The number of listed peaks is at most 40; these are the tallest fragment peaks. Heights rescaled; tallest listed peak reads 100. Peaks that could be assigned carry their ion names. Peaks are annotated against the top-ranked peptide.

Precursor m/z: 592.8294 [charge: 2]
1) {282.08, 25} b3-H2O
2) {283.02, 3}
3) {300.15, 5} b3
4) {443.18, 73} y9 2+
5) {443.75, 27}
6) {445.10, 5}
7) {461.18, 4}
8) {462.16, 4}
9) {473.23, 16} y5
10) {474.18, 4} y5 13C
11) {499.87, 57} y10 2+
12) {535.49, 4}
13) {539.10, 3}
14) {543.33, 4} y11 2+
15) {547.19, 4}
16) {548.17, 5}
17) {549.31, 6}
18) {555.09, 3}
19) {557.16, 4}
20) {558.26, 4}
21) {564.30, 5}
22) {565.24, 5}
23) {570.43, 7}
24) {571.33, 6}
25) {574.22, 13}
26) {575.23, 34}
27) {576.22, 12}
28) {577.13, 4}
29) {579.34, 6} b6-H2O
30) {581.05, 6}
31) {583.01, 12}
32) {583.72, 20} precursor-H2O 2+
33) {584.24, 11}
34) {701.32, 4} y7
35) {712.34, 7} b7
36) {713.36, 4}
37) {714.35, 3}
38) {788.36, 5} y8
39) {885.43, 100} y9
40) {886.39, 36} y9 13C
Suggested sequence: VSLPSLDPASAK 0.99
Modifications: none; Formula: C52H89N13O18; Calculated mass: 1183.6449 Da; Precursor mass error: -0.5 ppm; Matched intensity: 64%; Bond coverage: 6 of 11; Protein: Apolipoprotein B-100 (APOB, P04114); Termini: one end was not made by the enzyme; Order taken from the database: L6-D7, P8-K12

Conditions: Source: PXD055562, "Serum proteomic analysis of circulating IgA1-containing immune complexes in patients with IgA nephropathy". Organism: Homo sapiens. The proteins were cleaved with trypsin. The experiment used LTQ Orbitrap Velos as its mass spectrometer. Low-resolution MS/MS; allow 0.5 m/z on fragment masses.